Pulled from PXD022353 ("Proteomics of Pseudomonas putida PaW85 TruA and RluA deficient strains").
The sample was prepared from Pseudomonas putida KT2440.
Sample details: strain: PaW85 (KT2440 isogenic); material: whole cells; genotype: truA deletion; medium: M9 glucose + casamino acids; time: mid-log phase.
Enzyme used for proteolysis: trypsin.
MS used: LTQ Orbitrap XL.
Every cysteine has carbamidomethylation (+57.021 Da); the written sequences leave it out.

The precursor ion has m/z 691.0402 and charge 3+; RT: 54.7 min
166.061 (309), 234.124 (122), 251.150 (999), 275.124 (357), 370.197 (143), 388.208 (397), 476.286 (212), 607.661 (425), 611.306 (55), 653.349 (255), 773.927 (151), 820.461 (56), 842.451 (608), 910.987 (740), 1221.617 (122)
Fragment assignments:
251.15 → b(2)
275.12 → internal HH
370.20 → b(3)-H2O
388.21 → b(3)
476.29 → y(4)
607.66 → y(16)³⁺
611.31 → y(11)²⁺
653.35 → y(17)³⁺
773.93 → y(14)²⁺
820.46 → y(7)
842.45 → y(15)²⁺
910.99 → y(16)²⁺
1221.62 → y(11)
Putative IDs:
#1 IHHHLLVGENTKTDSITR (90%)
Modifications: none; Precursor mass error: +0.8 ppm; Intensity explained: 91%; Cleavages seen: 7 of 17; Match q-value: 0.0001; Protein's organism: Pseudomonas putida; Precursor neutral mass: 2070.099 Da; Order not fixed by the main ion series: L5-V7, G8-T11, K12-D14, S15-R18